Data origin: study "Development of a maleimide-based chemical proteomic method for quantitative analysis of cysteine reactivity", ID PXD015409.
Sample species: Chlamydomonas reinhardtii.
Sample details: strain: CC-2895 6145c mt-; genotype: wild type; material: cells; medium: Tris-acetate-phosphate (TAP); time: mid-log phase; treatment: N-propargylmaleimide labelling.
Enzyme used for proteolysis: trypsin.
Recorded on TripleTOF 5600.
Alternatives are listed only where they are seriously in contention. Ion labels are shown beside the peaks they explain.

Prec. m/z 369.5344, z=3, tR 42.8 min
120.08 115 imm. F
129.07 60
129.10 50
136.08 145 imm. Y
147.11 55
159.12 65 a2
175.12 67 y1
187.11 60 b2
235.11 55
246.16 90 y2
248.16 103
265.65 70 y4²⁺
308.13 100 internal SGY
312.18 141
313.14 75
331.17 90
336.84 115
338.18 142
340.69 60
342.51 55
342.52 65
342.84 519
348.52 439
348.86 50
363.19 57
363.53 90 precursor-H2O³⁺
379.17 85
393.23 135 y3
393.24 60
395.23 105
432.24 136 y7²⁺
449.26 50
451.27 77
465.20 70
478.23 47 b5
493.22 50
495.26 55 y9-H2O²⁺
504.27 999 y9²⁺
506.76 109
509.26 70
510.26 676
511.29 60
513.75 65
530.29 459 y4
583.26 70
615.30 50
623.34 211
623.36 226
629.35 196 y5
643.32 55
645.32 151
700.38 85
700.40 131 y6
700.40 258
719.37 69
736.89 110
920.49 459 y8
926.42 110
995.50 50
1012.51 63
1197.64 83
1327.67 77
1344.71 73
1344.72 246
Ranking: {"VSGYAVHFAR": 0.99}
Elemental formula: C51H75N15O13; Bonds covered: 9 of 9; Neutral mass: 1105.581 Da; Stretches of unproven order: none